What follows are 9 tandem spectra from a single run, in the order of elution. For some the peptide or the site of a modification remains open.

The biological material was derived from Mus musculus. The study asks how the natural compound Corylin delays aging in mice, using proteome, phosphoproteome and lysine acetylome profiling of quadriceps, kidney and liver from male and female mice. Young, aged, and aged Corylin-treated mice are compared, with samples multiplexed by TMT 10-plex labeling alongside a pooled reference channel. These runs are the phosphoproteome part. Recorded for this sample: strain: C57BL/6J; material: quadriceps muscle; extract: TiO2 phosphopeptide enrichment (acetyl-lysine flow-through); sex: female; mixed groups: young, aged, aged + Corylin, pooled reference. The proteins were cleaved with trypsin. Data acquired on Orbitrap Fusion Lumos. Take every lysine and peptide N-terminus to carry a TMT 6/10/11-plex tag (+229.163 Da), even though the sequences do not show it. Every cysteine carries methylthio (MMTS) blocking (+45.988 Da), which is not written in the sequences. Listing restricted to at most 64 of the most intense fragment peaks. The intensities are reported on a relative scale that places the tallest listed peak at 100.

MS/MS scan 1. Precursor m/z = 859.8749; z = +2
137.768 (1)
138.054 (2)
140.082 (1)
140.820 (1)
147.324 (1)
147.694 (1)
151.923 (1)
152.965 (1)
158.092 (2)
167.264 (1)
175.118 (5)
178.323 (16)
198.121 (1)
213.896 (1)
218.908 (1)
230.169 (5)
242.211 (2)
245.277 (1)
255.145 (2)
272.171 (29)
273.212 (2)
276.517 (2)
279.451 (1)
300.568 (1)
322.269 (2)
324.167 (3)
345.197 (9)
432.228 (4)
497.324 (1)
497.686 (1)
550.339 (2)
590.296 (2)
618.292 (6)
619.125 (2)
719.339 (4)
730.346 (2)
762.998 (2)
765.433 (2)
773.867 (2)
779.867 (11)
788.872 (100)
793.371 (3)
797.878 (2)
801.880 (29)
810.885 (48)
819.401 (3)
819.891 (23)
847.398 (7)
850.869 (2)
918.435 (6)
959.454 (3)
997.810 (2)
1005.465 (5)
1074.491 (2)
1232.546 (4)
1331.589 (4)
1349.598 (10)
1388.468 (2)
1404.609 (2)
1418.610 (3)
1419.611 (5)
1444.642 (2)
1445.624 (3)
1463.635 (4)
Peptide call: DSGETQASSSTS[Phospho]PR (leaning) / DSGETQASS[Phospho]STSPR (doubtful) / DSGETQASSS[Phospho]TSPR (doubtful)
Identified fragments, assuming the first:
ion	m/z
p-H3PO4 2+	810.885
y2	272.171
b12-H3PO4	1349.598
b1	345.197
b6	847.398
b4	618.292
b7	918.435
b8	1005.465
y1	175.118
cleaved tag	230.169
b2	432.228
b5	719.339
a6	819.401
b9-H2O	1074.491
p-H2O 2+	850.869
y2-NH3	255.145
a4	590.296
y1-NH3	158.092

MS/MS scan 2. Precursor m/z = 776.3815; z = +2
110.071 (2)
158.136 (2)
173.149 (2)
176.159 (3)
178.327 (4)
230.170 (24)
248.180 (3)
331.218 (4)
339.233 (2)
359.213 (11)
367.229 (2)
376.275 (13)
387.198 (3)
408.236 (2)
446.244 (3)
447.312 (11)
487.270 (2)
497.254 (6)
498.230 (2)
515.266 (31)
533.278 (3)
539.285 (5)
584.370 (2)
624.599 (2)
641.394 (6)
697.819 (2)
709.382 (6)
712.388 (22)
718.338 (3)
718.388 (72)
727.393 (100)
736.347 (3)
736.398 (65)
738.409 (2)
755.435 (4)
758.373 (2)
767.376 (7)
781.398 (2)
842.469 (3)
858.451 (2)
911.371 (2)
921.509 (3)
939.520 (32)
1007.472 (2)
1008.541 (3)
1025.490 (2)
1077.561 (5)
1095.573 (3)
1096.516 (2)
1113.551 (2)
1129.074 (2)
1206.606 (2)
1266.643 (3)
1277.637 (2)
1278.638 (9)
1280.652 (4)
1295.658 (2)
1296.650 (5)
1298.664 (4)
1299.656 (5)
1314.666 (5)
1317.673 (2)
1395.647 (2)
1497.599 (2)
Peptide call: ESS[Phospho]PSNGHAK (confident)
Identified fragments:
ion	m/z
p-H3PO4 2+	727.393
y7	939.520
b3-H3PO4	515.266
cleaved tag	230.170
y1	376.275
b1	359.213
y2	447.312
p-H2O 2+	767.376
y4	641.394
a1	331.218
y5	755.435
y8-H3PO4	1008.541
y9-H3PO4	1095.573
b2	446.244
y7-H2O	921.509
y6	842.469
b8-H3PO4	1007.472
imm(H)	110.071
y3	584.370
y5-NH3	738.409
b6	911.371

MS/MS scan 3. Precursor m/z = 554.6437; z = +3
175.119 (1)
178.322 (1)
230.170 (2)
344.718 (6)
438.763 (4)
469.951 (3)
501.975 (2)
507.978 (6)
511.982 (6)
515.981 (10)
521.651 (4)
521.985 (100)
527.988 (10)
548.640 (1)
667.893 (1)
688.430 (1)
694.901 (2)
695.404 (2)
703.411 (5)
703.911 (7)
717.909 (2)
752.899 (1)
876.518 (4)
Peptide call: SSKDSS[Phospho]KR (tentative) / SSKDS[Phospho]SKR (tentative)
Identified fragments, assuming the first:
ion	m/z
p-H3PO4 3+	521.985
y4-H3PO4 2+	344.718
b4 2+	438.763
b4	876.518
cleaved tag	230.170
y4-H3PO4	688.430
p-H2O 3+	548.640
y1	175.119

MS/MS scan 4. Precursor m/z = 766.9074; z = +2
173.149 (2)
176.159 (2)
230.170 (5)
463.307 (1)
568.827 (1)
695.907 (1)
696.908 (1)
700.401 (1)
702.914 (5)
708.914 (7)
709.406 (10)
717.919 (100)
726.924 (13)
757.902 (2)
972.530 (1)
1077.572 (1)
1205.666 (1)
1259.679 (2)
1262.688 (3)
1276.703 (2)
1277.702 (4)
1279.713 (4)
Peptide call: S[Phospho]LTERSSSK (leaning) / SLTERSS[Phospho]SK (doubtful) / SLTERS[Phospho]SSK (doubtful)
Identified fragments, assuming the first:
ion	m/z
p-H3PO4 2+	717.919
cleaved tag	230.170
p-H2O 2+	757.902
b7-H3PO4	972.530
y2	463.307
y8 2+	568.827

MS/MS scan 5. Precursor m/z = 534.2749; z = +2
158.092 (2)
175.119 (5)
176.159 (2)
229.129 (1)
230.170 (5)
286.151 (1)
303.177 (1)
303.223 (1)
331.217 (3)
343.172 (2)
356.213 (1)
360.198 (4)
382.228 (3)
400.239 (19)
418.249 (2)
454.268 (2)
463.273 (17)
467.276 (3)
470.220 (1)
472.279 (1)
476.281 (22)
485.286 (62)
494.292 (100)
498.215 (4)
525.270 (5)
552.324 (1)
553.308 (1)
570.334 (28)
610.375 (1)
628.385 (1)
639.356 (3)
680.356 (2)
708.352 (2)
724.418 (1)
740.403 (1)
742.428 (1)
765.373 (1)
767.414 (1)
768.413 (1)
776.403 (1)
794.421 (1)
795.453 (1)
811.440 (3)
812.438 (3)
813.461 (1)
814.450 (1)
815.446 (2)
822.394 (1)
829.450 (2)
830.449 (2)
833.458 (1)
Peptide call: TS[Phospho]PLGGAR (confident)
Identified fragments:
ion	m/z
p-H3PO4 2+	485.286
y6	570.334
b2-H3PO4	400.239
y1	175.119
p-H2O 2+	525.270
cleaved tag	230.170
b2	498.215
y4	360.198
b1	331.217
y7-H3PO4	639.356
y4-NH3	343.172
y1-NH3	158.092
b4	708.352
a4	680.356
a1	303.223
b6	822.394
y3-NH3	286.151
y3	303.177
b6-H3PO4	724.418
y6-NH3	553.308
b5	765.373
b4-H3PO4	610.375
b7-H3PO4	795.453
a2	470.220
y2-NH3	229.129

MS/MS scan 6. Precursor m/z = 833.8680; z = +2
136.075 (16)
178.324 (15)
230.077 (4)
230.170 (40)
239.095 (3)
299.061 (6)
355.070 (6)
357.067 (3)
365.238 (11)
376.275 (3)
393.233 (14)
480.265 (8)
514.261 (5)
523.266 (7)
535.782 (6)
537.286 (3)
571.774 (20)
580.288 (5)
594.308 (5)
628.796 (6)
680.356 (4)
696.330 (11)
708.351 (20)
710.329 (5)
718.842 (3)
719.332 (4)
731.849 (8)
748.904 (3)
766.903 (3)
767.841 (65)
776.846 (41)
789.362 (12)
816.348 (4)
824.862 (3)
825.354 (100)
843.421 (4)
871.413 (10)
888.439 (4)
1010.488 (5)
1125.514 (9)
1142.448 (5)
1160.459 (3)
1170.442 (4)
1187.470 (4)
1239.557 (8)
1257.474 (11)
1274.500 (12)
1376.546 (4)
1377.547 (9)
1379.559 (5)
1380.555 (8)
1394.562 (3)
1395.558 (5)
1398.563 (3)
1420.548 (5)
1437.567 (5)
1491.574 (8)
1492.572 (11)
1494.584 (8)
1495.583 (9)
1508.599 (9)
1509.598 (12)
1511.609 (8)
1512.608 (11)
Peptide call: YSGGNYRDNYDN (confident)
Identified fragments:
ion	m/z
p-NH3 2+	825.354
b11 2+	767.841
cleaved tag	230.170
b8 2+	571.774
b5	708.351
imm(Y)	136.075
b1	393.233
y11	1274.500
a1	365.238
y11-NH3	1257.474
b6	871.413
b8-NH3	1125.514
b9-NH3	1239.557
b2	480.265
b9 2+	628.796
b7-NH3	1010.488
b7 2+	514.261
b10 2+	710.329
b4	594.308
a6	843.421
y10-NH3	1170.442
y2-H2O	230.077
a5	680.356
y10	1187.470
p-H2O 2+	824.862
b3	537.286

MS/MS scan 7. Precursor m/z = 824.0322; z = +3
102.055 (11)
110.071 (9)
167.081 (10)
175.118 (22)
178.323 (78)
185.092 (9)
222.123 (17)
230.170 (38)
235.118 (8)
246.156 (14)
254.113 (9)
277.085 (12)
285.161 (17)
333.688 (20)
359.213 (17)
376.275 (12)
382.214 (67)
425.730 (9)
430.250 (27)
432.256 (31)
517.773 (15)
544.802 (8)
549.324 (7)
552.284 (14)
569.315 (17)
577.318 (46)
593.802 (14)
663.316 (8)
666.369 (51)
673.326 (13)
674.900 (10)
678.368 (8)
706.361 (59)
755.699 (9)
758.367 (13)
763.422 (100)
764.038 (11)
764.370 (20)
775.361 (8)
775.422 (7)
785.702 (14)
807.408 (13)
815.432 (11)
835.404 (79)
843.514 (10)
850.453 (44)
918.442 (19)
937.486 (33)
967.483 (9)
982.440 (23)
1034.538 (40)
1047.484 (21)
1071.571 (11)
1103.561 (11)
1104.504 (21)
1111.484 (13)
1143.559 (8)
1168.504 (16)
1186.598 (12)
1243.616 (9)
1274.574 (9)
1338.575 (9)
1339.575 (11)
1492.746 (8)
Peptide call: EAFEEM[Oxidation]EGTS[Phospho]PSSPPHSVAR (confident)
Identified fragments:
ion	m/z
y7	763.422
b5	835.404
y7 2+	382.214
b4	706.361
y6	666.369
b3	577.318
y8	850.453
y10	1034.538
cleaved tag	230.170
y9	937.486
y4	432.256
b2	430.250
b6	982.440
y1	175.118
b7-CH4SO	1047.484
b8-CH4SO	1104.504
y6 2+	333.688
b6-CH4SO	918.442
b1	359.213
y5	569.315
y5 2+	285.161
b8	1168.504
y10 2+	517.773
y2	246.156
y5-NH3	552.284
a5	807.408
b7	1111.484
EM[Oxidation] internal	277.085
y11-H3PO4	1103.561
b10-H3PO4 isotope	1339.575
imm(E)	102.055
PS-H2O internal	167.081
PS internal	185.092
imm(H)	110.071
b10-H3PO4	1338.575
y8 2+	425.730
a4	678.368
PH internal	235.118
a3	549.324

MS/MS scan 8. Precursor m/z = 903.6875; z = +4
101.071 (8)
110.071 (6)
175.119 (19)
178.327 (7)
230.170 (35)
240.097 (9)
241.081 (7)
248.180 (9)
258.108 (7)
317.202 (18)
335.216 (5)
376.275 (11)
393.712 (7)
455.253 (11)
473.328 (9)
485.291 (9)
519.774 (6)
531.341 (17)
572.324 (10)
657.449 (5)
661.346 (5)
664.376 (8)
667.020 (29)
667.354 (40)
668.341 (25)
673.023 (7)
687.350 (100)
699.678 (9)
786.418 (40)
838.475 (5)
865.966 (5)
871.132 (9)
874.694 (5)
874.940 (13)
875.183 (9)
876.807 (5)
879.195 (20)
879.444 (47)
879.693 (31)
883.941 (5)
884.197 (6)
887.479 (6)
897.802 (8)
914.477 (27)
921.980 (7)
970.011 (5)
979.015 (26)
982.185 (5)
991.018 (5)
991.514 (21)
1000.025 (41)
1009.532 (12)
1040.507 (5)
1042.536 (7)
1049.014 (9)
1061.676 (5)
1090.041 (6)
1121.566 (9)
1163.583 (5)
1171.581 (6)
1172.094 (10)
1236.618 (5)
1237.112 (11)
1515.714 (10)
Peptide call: SPASDVQQETGADPEVRLS[Phospho]PAEEAHQRLER (confident)
Identified fragments:
ion	m/z
b5	687.350
p-H3PO4 4+ isotope	879.444
y17-H3PO4 2+	1000.025
b6	786.418
cleaved tag	230.170
p-H3PO4 4+ 2nd isotope	879.693
b7	914.477
y11 2+	668.341
p-H3PO4 4+	879.195
y1	175.119
b1	317.202
y22-H3PO4 2+ isotope	1237.112
y7 2+	455.253
b4	572.324
y21-H3PO4 2+	1172.094
b13	1515.714
y17 2+	1049.014
b3	485.291
QE-H2O internal	240.097
y20-H3PO4 2+	1121.566
y17 3+	699.678
imm(Q)	101.071
b8	1042.536
QE internal	258.108
y8 2+	519.774
imm(H)	110.071
b9	1171.581
b19-H3PO4 2+	1090.041
y22-H3PO4 2+	1236.618
y17-NH3 2+	1040.507

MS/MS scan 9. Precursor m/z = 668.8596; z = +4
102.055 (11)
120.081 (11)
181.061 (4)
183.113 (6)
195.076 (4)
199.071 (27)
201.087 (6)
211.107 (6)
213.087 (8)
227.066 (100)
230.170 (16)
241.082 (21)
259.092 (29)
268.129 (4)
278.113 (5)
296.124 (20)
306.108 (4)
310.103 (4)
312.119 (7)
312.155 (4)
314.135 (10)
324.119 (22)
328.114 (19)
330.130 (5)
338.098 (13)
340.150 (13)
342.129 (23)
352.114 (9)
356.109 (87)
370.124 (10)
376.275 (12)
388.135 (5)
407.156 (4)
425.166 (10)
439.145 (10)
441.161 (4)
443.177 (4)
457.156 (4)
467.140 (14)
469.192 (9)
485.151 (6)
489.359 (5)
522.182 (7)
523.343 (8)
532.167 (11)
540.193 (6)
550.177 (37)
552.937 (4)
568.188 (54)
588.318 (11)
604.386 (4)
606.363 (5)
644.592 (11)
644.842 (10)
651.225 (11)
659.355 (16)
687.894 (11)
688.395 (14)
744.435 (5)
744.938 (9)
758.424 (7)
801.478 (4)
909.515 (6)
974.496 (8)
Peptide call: TQEAVSELIYKS[Phospho]DFFK (fairly confident)
Identified fragments:
ion	m/z
b4	659.355
cleaved tag	230.170
y7-H3PO4 2+ isotope	688.395
y1	376.275
b3	588.318
imm(E)	102.055
y7-H3PO4 2+	687.894
imm(F)	120.081
b7	974.496
y2	523.343
b5	758.424
y6-H3PO4 2+	606.363
y8-H3PO4 2+	744.435